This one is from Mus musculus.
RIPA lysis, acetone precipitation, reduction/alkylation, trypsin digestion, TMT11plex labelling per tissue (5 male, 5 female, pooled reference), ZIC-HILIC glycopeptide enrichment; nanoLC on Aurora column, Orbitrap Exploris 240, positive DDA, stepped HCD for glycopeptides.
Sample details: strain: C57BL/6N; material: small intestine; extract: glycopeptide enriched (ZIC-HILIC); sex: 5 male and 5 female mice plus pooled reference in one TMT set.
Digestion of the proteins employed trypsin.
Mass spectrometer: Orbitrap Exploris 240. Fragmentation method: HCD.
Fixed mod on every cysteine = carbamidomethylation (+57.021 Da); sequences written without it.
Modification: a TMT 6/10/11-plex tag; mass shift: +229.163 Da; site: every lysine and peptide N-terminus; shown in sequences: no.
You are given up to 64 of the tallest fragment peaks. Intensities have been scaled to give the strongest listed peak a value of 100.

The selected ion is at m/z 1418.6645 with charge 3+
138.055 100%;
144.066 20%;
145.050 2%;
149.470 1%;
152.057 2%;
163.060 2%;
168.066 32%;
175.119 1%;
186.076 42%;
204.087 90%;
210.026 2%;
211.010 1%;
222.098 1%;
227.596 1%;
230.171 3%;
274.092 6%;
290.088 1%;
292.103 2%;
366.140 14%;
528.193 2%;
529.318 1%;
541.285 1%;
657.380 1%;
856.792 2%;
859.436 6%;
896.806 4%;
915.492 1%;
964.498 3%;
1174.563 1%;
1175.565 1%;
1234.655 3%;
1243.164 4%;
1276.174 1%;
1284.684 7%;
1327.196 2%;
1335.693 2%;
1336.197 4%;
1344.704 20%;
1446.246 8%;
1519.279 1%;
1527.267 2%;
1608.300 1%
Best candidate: EGLQSDWEVSKINGTHAR plus an N-glycan near 1769 Da; its composition is open 0.90
Ion assignments: {"138.055": "oxonium HexNAc fragment", "204.087": "oxonium HexNAc", "186.076": "oxonium HexNAc-H2O", "168.066": "oxonium HexNAc-2H2O", "144.066": "oxonium HexNAc fragment", "1344.704": "Y1^2", "366.140": "oxonium HexHexNAc", "1446.246": "Y2^2", "859.436": "b6", "1243.164": "Y0^2", "896.806": "Y1^3", "230.171": "whole tag", "1527.267": "Y3^2", "528.193": "oxonium Hex2HexNAc", "657.380": "b4", "1608.300": "Y4^2", "175.119": "y1", "1175.565": "b8 isotope", "541.285": "y5", "1174.563": "b8", "529.318": "b3", "1519.279": "Y2+Fuc^2"}